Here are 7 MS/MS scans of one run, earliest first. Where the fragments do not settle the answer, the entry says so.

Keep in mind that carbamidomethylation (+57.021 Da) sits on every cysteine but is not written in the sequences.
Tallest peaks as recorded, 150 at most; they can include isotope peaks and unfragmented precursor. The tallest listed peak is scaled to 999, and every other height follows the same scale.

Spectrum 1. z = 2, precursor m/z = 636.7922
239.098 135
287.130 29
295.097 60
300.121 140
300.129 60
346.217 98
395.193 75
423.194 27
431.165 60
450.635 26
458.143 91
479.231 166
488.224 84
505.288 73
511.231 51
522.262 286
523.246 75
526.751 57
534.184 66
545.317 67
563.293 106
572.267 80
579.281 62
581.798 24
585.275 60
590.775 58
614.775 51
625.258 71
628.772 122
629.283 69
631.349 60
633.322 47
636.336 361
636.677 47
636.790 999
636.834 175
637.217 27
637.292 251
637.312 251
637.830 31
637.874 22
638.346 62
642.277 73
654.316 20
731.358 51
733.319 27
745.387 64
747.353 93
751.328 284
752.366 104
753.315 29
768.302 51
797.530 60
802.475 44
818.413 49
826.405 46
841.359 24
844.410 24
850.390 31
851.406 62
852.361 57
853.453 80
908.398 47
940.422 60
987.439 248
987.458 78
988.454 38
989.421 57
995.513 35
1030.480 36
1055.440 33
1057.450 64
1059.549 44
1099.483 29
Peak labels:
423.194	b4
522.262	b5
579.281	b6
636.790	p(2+)
637.292	p(2+) isotope
733.319	y7-H2O
751.328	y7
850.390	y8
908.398	b9-H2O
987.458	y9
988.454	y9 isotope
1055.440	b10
Putative peptide: DAVHVGDTMEAK - fair
Observed mass: 1271.570 Da

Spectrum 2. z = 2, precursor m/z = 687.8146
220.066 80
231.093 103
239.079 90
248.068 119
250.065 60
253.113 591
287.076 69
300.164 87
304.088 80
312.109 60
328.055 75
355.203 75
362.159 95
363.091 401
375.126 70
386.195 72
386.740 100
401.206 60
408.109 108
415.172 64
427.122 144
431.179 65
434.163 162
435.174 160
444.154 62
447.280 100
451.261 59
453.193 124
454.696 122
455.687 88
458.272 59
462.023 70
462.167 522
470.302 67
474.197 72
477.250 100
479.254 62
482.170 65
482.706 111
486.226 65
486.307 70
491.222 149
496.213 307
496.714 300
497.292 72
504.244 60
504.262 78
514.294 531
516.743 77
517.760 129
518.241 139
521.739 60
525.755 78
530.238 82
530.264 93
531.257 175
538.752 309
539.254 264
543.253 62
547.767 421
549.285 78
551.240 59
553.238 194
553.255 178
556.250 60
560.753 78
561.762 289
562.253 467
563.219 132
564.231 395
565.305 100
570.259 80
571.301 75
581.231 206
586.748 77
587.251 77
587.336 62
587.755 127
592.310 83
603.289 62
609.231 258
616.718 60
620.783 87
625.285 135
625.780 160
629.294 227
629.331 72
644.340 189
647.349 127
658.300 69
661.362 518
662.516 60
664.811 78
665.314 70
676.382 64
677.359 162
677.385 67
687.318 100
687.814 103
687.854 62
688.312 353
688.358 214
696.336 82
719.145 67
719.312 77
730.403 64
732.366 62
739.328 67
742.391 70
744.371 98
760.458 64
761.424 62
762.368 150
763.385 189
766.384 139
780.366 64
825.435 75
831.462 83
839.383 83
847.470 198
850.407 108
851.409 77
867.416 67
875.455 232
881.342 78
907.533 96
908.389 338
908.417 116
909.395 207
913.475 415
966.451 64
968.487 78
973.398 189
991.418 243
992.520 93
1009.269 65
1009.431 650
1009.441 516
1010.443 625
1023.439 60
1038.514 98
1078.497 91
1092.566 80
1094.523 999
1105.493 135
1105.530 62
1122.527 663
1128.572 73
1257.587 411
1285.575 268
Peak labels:
248.068	b2
253.113	y2
300.164	internal-KGN
363.091	b3
444.154	b4-H2O
454.696	b8(2+)
462.167	b4
496.213	b9-H2O(2+)
496.714	b9-H2O(2+) isotope
553.255	b10-NH3(2+)
561.762	b10(2+)
609.231	b5
687.814	p(2+)
719.312	b6-H2O
908.389	b8
909.395	b8 isotope
913.475	y8
991.418	b9-H2O
1009.441	b9
1010.443	b9 isotope
1094.523	a10
1105.493	b10-NH3
1122.527	b10
1257.587	a11
1285.575	b11
Putative peptide: SCDVFKGNTLYA - firm
Mass error: -10.1 ppm | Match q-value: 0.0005 | Observed mass: 1373.615 Da

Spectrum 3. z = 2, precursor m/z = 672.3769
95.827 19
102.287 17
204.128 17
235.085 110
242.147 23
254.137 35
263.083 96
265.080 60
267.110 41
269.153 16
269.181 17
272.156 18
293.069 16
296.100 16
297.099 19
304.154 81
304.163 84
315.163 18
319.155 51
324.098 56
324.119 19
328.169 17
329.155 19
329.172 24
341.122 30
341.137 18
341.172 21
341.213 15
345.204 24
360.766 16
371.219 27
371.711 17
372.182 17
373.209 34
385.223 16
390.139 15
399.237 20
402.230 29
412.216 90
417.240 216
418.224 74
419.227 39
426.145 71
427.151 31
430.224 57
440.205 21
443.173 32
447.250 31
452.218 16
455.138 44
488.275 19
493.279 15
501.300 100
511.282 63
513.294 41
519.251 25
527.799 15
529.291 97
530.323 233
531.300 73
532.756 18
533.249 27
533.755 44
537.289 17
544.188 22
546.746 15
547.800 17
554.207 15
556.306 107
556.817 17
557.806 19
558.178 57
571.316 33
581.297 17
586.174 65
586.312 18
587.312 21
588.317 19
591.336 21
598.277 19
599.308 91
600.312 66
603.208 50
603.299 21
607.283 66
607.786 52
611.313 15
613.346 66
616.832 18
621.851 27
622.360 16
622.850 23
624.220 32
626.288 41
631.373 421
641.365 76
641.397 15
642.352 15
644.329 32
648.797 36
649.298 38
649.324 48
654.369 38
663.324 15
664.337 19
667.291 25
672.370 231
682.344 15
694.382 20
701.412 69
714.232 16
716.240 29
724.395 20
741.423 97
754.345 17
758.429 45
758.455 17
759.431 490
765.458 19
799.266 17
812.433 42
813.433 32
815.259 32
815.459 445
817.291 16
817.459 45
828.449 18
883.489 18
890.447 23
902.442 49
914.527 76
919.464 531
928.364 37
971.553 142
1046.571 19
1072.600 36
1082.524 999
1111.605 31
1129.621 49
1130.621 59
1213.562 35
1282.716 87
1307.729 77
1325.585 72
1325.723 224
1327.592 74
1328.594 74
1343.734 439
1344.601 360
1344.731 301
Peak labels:
272.156	b3
319.155	y3
373.209	b4
399.237	y9-H2O(2+)
402.230	a5
412.216	b5-H2O
418.224	y4
419.227	y4 isotope
430.224	b5
501.300	a6
511.282	b6-H2O
513.294	y5-H2O
527.799	y12-H2O(2+)
529.291	b6
531.300	y5
556.306	y13-H2O(2+)
586.312	b7
613.346	y14-NH3(2+)
621.851	y14(2+)
672.370	p(2+)
682.344	b9-H2O
701.412	y7
741.423	y8-NH3
758.429	y8
815.459	y9
914.527	y10
971.553	y11
1072.600	y12
1111.605	y13-H2O
1129.621	y13
1130.621	y13 isotope
1343.734	p
1344.731	p isotope
Putative peptide: TLGTGVGGGIIVDGK - firm
Mass error: -4.7 ppm | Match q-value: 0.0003 | Observed mass: 1342.739 Da

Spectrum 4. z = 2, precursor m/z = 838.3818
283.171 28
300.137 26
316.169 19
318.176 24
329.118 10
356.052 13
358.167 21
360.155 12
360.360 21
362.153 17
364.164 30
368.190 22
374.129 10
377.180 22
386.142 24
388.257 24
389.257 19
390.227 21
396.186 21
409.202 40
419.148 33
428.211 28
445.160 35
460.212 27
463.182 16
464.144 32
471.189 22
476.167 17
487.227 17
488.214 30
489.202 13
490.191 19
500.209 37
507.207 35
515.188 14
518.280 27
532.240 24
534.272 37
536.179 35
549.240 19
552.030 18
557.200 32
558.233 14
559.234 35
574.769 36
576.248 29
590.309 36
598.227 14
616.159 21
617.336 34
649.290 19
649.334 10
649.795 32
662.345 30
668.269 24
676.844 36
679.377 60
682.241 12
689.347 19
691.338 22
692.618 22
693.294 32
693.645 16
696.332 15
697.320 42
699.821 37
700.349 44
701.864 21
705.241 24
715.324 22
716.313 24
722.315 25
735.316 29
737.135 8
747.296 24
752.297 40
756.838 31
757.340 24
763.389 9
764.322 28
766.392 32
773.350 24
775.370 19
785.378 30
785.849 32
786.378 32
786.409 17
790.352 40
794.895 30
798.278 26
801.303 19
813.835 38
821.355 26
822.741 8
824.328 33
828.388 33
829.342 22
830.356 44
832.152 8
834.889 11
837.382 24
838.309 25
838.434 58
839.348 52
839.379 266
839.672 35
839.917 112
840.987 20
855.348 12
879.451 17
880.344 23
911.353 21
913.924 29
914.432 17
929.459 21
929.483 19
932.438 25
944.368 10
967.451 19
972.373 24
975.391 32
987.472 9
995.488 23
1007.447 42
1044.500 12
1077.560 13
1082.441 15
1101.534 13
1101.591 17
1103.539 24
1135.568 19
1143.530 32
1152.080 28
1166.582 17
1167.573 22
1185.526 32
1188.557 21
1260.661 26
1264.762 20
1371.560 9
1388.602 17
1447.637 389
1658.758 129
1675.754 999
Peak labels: nothing assigned
Putative peptide: no confident match
Observed mass: 1674.749 Da

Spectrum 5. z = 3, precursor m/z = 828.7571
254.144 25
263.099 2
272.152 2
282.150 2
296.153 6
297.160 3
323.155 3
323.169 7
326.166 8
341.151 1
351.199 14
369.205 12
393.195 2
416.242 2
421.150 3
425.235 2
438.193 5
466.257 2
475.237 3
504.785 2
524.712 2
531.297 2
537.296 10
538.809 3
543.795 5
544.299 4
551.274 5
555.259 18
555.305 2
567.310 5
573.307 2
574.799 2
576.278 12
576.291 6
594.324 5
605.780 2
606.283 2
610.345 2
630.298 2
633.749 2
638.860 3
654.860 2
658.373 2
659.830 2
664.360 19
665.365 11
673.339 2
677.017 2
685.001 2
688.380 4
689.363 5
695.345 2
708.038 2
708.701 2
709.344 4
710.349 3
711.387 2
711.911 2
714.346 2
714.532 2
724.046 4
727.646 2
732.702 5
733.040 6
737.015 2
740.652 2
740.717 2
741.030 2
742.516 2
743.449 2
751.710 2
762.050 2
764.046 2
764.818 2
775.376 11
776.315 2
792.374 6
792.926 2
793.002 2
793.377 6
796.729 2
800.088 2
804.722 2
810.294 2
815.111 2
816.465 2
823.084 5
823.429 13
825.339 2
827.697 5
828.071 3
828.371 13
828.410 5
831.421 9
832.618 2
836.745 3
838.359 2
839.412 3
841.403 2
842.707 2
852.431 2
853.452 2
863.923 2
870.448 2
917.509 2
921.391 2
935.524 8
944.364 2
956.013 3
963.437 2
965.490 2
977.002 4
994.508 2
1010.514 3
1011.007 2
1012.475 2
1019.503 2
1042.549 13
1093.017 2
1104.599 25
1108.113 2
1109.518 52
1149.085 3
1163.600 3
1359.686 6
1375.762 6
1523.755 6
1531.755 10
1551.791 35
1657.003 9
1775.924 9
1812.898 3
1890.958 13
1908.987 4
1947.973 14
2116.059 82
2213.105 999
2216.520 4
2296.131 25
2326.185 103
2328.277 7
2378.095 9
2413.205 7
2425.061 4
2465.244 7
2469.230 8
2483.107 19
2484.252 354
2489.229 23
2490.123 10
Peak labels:
254.144	b3-H2O
323.169	internal-PPAG
351.199	b4-H2O
369.205	b4
421.150	internal-PCY
438.193	internal-PPAGD
466.257	b5
475.237	y4
537.296	b6
555.259	y9(2+)
567.310	internal-PAGDIL
576.278	y5
594.324	b7
605.780	y10(2+)
606.283	y10(2+) isotope
688.380	b14(2+)
689.363	y6
709.344	b8
710.349	b8 isotope
775.376	y13(2+)
823.084	p-NH3(3+)
852.431	y7
917.509	b10-H2O
935.524	b10
965.490	y17-H2O(2+)
1012.475	y8
1109.518	y9
1163.600	y21(2+)
1375.762	b14
1531.755	y13-H2O
1775.924	y15
1890.958	y16
1908.987	b18
1947.973	y17
2116.059	y19
2213.105	y20
2326.185	y21
2413.205	y22
2484.252	p
Putative peptide: ASLPPAGDILPNKTPCYITGWGR - good
Mass error: -5.5 ppm | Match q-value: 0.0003 | Observed mass: 2483.249 Da

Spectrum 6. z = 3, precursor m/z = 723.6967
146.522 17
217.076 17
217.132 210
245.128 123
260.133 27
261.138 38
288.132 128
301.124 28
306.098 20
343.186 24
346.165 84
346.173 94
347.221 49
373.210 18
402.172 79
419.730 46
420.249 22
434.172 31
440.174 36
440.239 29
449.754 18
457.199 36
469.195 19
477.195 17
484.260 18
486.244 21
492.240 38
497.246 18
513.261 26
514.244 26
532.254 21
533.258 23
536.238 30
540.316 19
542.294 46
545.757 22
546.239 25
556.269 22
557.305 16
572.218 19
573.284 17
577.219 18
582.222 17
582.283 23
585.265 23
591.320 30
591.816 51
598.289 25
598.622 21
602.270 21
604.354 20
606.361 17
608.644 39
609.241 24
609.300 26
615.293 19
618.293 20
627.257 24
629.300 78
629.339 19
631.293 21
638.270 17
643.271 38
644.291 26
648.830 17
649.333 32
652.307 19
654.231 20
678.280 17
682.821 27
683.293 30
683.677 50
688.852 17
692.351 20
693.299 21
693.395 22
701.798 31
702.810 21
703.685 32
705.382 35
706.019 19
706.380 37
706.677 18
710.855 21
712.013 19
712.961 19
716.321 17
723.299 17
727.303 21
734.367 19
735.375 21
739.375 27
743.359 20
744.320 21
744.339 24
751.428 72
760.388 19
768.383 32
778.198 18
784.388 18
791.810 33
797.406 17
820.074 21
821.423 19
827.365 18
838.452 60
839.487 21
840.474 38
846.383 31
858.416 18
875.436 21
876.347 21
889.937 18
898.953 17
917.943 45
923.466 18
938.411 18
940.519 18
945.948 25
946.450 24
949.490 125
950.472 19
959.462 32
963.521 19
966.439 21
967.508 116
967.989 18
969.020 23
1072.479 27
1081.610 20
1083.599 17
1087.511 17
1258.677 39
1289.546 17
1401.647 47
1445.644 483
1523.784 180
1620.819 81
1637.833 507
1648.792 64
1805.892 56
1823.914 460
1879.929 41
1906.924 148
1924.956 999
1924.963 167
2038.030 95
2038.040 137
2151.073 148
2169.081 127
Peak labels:
217.132	a2
245.128	b2
346.173	b3
347.221	y3
402.172	internal-TWN
419.730	y7(2+)
457.199	internal-NNLD
484.260	y8(2+)
492.240	internal-ESFK
514.244	b4-H2O
532.254	b4
591.320	y10(2+)
604.354	y5
608.644	y15(3+)
648.830	y11(2+)
705.382	y12(2+)
751.428	y6
821.423	y7-NH3
838.452	y7
949.490	y8-H2O
950.472	y8-NH3
959.462	b16-H2O(2+)
967.508	y8
1072.479	b9-NH3
1401.647	b12-NH3
1523.784	y13
1620.819	y14-NH3
1637.833	y14
1805.892	y15-H2O
1823.914	y15
1906.924	y16-H2O
1924.963	y16
2038.040	y17
2169.081	p
Putative peptide: MITWNNLDTLESFKELSK - firm
Mass error: -6.5 ppm | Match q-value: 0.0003 | Observed mass: 2168.068 Da

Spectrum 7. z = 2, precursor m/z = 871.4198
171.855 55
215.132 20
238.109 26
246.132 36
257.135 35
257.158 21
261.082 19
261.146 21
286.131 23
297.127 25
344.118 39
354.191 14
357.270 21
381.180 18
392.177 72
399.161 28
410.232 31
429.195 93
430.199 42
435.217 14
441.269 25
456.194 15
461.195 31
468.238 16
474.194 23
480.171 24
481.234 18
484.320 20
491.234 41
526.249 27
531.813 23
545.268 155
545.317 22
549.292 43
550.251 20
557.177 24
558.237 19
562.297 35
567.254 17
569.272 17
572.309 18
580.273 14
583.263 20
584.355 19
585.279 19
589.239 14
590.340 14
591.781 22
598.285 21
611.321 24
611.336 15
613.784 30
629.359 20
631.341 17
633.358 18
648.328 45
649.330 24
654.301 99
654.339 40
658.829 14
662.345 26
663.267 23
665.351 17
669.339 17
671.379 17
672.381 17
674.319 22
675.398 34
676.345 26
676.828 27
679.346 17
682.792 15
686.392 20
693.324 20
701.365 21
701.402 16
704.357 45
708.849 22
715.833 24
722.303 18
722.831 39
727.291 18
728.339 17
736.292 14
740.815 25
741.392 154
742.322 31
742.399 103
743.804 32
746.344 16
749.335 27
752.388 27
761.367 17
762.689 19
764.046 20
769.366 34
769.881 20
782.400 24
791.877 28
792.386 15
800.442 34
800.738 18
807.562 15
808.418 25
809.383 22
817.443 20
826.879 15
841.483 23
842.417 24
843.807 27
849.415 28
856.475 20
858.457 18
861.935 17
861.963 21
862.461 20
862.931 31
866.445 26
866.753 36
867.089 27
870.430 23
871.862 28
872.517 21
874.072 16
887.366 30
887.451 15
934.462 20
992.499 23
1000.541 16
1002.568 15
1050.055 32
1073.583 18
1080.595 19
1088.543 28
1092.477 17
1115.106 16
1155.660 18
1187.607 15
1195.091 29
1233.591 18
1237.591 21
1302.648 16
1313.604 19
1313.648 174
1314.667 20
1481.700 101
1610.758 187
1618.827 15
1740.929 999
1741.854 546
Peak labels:
261.146	y2
392.177	y3
429.195	b4
430.199	b4 isotope
526.249	b5
633.358	y5
648.328	y12-H2O(2+)
654.301	b7
862.931	p-NH3(2+)
1088.543	y9
1237.591	b12
1313.648	y12
1481.700	b14
1610.758	b15
Putative peptide: ALEDPAGPWGDKIMEL - tentative
Observed mass: 1740.825 Da

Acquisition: The sample was digested using trypsin.